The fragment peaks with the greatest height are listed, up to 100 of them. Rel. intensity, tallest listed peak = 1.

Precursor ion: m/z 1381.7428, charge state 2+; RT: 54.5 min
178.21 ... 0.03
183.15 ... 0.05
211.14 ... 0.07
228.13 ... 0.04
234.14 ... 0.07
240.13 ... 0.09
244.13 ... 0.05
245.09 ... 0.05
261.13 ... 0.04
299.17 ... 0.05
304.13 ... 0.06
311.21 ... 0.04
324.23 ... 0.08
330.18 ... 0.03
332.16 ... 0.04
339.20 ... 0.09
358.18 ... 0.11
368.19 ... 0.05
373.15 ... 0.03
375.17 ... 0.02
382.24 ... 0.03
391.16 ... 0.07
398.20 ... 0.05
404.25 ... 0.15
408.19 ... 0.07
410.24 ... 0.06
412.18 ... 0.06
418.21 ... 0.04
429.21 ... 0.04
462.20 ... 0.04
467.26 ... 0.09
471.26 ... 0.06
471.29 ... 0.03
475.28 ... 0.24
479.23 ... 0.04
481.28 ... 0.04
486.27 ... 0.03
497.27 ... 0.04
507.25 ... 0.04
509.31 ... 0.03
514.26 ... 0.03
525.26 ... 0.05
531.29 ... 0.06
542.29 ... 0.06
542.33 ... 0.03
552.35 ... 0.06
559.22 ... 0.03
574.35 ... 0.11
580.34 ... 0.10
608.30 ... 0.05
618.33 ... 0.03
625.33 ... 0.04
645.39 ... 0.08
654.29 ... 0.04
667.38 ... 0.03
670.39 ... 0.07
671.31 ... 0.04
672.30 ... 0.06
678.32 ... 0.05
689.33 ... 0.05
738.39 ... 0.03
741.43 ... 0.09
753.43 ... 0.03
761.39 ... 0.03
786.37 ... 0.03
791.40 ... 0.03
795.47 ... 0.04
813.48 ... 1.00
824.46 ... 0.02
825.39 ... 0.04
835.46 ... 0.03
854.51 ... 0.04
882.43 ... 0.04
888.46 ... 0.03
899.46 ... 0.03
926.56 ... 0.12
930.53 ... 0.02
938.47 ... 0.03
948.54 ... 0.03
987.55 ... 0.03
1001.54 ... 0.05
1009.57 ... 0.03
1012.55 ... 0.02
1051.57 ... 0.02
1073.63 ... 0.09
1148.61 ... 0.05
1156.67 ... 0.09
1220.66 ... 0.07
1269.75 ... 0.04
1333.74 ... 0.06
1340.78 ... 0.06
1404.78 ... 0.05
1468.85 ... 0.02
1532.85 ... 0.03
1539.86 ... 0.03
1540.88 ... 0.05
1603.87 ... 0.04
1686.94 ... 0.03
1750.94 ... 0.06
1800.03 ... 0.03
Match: LNASGVM[+15.9949]PIIFAQAIM[+15.9949]FIPAAVAGLSK
Estimated probability: 0.99
Error: -7.2 ppm; Matched intensity: 73%; Bonds covered: 20 of 26; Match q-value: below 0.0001; Source protein: Protein translocase subunit SecY (secY, A5FN01); Residues: 273-299; Protein's organism: Flavobacterium johnsoniae; Precursor neutral mass: 2761.471 Da; Residues the ladder does not order: L1-N2, S4-V6, P19-A20, G24-L25, S26-K27
Peak annotations:
ion	m/z
y2	234.14
y4	404.25
y5	475.28
y6	574.35
y7	645.39
y9	813.48
y10	926.56
y11	1073.63
y12	1220.66
y13	1333.74
y13^2	667.38
y14	1404.78
y15	1532.85
y16	1603.87
y17	1750.94
b2	228.13
b3	299.17
b6	542.29
b7	689.33
b8	786.37
b9	899.46
b10	1012.55
y9-H2O	795.47
y12-CH4SO	1156.67
y13-CH4SO	1269.75
y14-CH4SO	1340.78
y15-CH4SO	1468.85
y17-CH4SO	1686.94
y18-CH4SO	1800.03
b4-H2O	368.19
b6-NH3	525.26
b7-CH4SO	625.33
b7-H2O	671.31
b7-NH3	672.30
b9-CH4SO	835.46
b9-NH3	882.43
b10-CH4SO	948.54
int PI-CO	183.15
int PI	211.14
int PAA	240.13
int SGV	244.13
int M[+15.9949]P	245.09
int IM[+15.9949]	261.13
int GVM[+15.9949]	304.13
int PII	324.23
int AIM[+15.9949]	332.16
int PAAV	339.20
int M[+15.9949]PI	358.18
int SGVM[+15.9949]	391.16
int IM[+15.9949]F	408.19
int PAAVA	410.24
int FAQA	418.21
int PAAVAG	467.26
int M[+15.9949]PII	471.26
int PIIF	471.29
int AIM[+15.9949]F	479.23
int PIIFA	542.33
int PIIFAQ	670.39

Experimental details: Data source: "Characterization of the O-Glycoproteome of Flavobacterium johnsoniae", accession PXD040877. The biological material was derived from Flavobacterium johnsoniae UW101. Cleaved with trypsin. The instrument used was Orbitrap Fusion Lumos.